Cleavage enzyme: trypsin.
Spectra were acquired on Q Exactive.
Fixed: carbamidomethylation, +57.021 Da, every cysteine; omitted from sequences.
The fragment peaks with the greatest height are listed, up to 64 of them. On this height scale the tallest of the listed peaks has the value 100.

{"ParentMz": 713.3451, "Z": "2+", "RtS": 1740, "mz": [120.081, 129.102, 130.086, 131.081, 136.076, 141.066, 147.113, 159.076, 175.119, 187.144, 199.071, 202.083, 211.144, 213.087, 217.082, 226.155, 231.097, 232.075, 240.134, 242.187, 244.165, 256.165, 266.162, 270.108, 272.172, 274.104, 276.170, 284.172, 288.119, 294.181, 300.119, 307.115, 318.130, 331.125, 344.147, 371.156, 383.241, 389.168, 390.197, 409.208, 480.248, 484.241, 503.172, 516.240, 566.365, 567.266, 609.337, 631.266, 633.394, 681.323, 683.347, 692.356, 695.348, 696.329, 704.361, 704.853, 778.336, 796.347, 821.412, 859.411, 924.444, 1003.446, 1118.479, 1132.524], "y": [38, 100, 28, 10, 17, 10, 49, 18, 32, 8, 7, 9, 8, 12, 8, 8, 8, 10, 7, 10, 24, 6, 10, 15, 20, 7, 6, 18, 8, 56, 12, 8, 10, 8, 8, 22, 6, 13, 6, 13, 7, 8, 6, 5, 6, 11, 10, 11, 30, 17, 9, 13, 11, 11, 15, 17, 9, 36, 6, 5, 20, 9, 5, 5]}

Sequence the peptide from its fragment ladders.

For the precursor at m/z 713.3451 in charge state 2+, the neutral mass is 1424.676 Da.

Beginning at water plus a proton (19.018), read the y ions from the C-terminus:
y1 147.113: +128.095 = K
y2 294.181: +147.068 = F
y3 409.208: +115.027 = D
y4 480.248: +71.040 = A
y6 681.323: +201.075 = a gap that fits N + S (order open)
y7 796.347: +115.024 = possibly D
y8 924.444: +128.097 = K
Delta (MH+ - last y): 501.24 = an unread stretch

b-ion ladder, read starting at the N-terminus, from a single proton (1.007):
b2 159.076: +158.069 = a gap that fits A + S, or G + T (order open)
b3 288.119: +129.043 = E
b4 389.168: +101.049 = T
b 859.411: +470.243 = an unread stretch

Given the precursor mass, the b ion at 389.168 and the y ion at 924.444 break bonds that are 113.08 apart: L/I
Given the precursor mass, the b ion at 859.411 and the y ion at 681.323 break bonds that are 114.04 apart: N
Given the precursor mass, the b ion at 859.411 and the y ion at 480.248 break bonds that are 87.03 apart: S

Result: <gap 158.069>ETLK<gap 115.024>NSADFK, incomplete where a mass is shown. Leu and Ile weigh the same, so both are written L.

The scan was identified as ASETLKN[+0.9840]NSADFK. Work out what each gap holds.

Gap 158.069 -> AS (158.069)
Gap 115.024 -> N[+0.9840] (115.027)
Calculated mass 1424.678 Da; observed 1424.676 Da.

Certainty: 0.95
Annotated peaks: 147.113 = y1 | 294.181 = y2 | 409.208 = y3 | 480.248 = y4 | 681.323 = y6 | 796.347 = y7 | 924.444 = y8 | 159.076 = b2 | 288.119 = b3 | 389.168 = b4 | 859.411 = b8 | 129.102 = y1-18 | 130.086 = y1-17 | 276.170 = y2-18 | 778.336 = y7-18 | 141.066 = b2-18 | 270.108 = b3-18 | 371.156 = b4-18 | 484.241 = b5-18 | 131.081 = a2 | 199.071 = internal SE-18 | 202.083 = internal NS | 213.087 = internal ET-18 | 217.082 = internal SE | 231.097 = internal ET | 242.187 = internal LK | 274.104 = internal SAD | 300.119 = internal SET-18 | 318.130 = internal SET | 120.081 = imm(F)